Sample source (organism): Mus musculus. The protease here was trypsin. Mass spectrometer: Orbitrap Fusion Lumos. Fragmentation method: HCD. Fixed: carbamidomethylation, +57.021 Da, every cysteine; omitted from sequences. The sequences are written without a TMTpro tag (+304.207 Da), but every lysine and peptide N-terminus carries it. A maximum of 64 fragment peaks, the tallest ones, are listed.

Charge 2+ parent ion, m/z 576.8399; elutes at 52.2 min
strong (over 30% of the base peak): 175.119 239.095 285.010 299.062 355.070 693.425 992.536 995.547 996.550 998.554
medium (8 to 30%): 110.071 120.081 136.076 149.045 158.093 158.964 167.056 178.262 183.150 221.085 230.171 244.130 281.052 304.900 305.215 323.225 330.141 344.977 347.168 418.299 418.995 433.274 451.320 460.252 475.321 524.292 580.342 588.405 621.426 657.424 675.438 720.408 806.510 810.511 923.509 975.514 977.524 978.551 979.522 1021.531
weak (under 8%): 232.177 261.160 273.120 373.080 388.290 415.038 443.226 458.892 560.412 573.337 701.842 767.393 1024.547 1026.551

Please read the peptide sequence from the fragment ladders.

With a charge of 2+, the precursor at m/z 576.8399 amounts to 1151.665 Da as a neutral molecule.

Start at 19.018 (water plus a proton) and follow the y series from the C-terminus:
y1 175.119: +156.101 = R
y3 347.168: +172.049 = a gap (could be D + G, in either order)
y4 460.252: +113.084 = L/I
y5 573.337: +113.085 = L/I
y6 720.408: +147.071 = F
Interval from the last y ion to the full peptide (MH+): 432.26 = Q with the terminal +304.21

b series (read from the N-terminus; start 1.007, a proton):
b1 433.274: +432.267 = Q with the terminal +304.21
b2 580.342: +147.068 = F
b3 693.425: +113.083 = L/I
b4 806.510: +113.085 = L/I
b6 978.551: +172.041 = a gap (could be D + G, in either order)
From: last b ion; to: whole peptide (MH+ - H2O); difference: 156.11 = R

What the steps support is QFLL(172.041 Da)R; they leave the rest open. Read L as L or I.

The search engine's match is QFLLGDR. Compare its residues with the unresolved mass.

GD accounts for the 172.041 gap (calc. 172.048).
Whole peptide: calculated 1151.662 Da, measured 1151.665.

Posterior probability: 98%
Explained peaks: 175.119 -> y1, 347.168 -> y3, 460.252 -> y4, 573.337 -> y5, 720.408 -> y6, 433.274 -> b1, 580.342 -> b2, 693.425 -> b3, 806.510 -> b4, 978.551 -> b6, 158.093 -> y1-NH3, 273.120 -> y2-NH3, 330.141 -> y3-NH3, 443.226 -> y4-NH3, 120.081 -> imm. F, 305.215 -> intact tag